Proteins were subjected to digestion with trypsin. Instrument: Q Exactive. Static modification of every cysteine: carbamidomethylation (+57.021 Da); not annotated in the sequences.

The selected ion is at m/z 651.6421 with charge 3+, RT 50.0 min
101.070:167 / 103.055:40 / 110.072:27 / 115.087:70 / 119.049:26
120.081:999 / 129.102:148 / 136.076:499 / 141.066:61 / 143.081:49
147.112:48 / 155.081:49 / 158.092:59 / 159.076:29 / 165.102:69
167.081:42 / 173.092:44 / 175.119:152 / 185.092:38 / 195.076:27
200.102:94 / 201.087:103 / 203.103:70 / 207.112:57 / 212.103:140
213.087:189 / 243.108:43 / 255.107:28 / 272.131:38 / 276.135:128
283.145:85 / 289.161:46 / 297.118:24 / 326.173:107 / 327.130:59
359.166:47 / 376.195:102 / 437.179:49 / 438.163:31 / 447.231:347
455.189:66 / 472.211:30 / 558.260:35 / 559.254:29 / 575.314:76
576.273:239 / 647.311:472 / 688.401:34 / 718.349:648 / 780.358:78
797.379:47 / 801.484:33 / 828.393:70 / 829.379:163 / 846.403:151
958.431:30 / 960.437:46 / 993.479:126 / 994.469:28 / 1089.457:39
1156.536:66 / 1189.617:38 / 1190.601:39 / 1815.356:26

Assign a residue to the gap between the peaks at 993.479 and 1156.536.
The match is tyrosine (Y): gap 163.057, residue mass 163.063.

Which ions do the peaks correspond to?
175.119 y1, 289.161 y2, 376.195 y3, 447.231 y4, 576.273 y5, 647.311 y6, 718.349 y7, 846.403 y8, 993.479 y9, 1156.536 y10, 159.076 b2, 472.211 b5, 797.379 b8, 960.437 b9, 158.092 y1-NH3, 272.131 y2-NH3, 359.166 y3-NH3, 558.260 y5-H2O, 559.254 y5-NH3, 828.393 y8-H2O, 829.379 y8-NH3, 141.066 b2-H2O, 212.103 b3-H2O, 455.189 b5-NH3, 780.358 b8-NH3, 115.087 internal AA-CO, 143.081 internal AA, 155.081 internal TA-H2O, 173.092 internal TA, 185.092 internal PD-CO, 200.102 internal AQ, 201.087 internal AE, 213.087 internal PD, 243.108 internal QN, 276.135 internal FQ, 326.173 internal PDI, 327.130 internal NPD, 101.070 immonium Q, 120.081 immonium F, 136.076 immonium Y

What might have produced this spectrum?
* GTAQNPDIYFQAAEASNR | 99%

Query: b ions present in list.
b2, b5, b8 and b9.